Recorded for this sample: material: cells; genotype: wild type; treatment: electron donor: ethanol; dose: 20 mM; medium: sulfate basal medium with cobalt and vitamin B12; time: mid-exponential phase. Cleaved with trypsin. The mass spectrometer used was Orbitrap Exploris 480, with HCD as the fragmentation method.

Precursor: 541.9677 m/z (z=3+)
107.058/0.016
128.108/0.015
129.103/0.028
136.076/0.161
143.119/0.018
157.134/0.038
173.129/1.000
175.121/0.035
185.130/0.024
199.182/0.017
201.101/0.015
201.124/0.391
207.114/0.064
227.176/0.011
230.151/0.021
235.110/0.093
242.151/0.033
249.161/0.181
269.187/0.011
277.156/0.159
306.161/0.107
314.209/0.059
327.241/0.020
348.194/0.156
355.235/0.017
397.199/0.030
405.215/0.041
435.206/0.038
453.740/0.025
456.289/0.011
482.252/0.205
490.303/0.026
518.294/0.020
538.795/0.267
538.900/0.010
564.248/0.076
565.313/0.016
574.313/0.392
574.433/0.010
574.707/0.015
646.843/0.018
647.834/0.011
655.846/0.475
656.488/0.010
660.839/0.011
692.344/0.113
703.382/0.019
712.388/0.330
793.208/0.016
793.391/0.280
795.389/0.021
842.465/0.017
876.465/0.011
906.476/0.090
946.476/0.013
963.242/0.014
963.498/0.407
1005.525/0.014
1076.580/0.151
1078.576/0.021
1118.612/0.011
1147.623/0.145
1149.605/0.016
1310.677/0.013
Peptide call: SLLYALGLTKEEMR (firm, 99%)
PTMs: none
Chemical formula: C72H122N18O22S
Monoisotopic mass: 1622.8702 Da
Error: +6.8 ppm
Bond coverage: 12 of 13
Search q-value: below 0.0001
From protein: Dihydroxy-acid dehydratase (ilvD, A0A4P6HF65)
Residues: 17-30
Order taken from the database: S1-L2
Marked peaks:
mz,ion
136.076,immonium Y
157.134,internal-AL-CO
173.129,a2
175.121,y1
185.130,internal-AL
199.182,internal-LL-CO
201.124,b2
207.114,internal-YA-CO
227.176,internal-LL
230.151,internal-TK
235.110,internal-YA
242.151,internal-ALG
249.161,internal-LY-CO
277.156,internal-LY
306.161,y2
314.209,b3
348.194,internal-LYA
355.235,internal-ALGL
397.199,y6 2+
405.215,internal-YALG
435.206,y3
453.740,y7 2+
482.252,y8 2+
538.795,y9 2+
564.248,y4
565.313,y10-H2O 2+
574.313,y10 2+
646.843,y11-H2O 2+
655.846,y11 2+
692.344,y5
703.382,y12-H2O 2+
712.388,y12 2+
793.391,y6
906.476,y7
946.476,y8-NH3
963.498,y8
1076.580,y9
1147.623,y10
1310.677,y11